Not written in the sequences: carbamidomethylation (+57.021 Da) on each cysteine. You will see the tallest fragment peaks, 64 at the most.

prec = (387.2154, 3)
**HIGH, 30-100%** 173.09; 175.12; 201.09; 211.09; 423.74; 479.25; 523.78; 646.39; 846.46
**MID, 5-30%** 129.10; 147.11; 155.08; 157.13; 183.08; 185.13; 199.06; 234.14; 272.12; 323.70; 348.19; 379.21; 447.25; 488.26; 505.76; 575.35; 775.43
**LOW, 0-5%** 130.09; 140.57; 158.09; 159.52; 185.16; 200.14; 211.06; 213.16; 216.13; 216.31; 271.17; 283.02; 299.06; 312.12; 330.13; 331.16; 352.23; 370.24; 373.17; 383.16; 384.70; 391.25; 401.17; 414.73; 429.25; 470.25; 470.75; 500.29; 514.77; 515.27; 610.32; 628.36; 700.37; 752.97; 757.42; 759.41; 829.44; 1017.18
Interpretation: IAEAEAKVNSK 0.99
PTMs: none
Formula: C49H86N14O18
Precursor error: -0.1 ppm
Share of listed intensity explained: 79%
Protein: Ubiquitin-associated protein 1 (UBAP1, Q9NZ09)
Location: 83-93
Taxon: Homo sapiens
Measured neutral mass: 1158.624 Da
Assignments: y10^2+ 523.78, int AE 201.09, int AE-CO 173.09, y8^2+ 423.74, y8 846.46, y9-H2O^2+ 479.25, y6 646.39, y9^2+ 488.26, y4 447.25, y1-H2O 129.10, a2 157.13, y7 775.43, y5 575.35, int AEA 272.12, b2 185.13, y6^2+ 323.70, y3 348.19, y7-H2O^2+ 379.21, y2 234.14, y1 147.11, int AE-H2O 183.08, y1-NH3 130.09, y8-NH3 829.44, y7-H2O 757.42, y10-H2O^2+ 514.77, int EAE-H2O 312.12, y3-NH3 331.16, int AEAE 401.17, int AK 200.14, y8-H2O^2+ 414.73, y2-H2O 216.13, int EAE 330.13

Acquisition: Sample species: Homo sapiens. The protein sample was treated with trypsin for digestion. Dissociation method: HCD.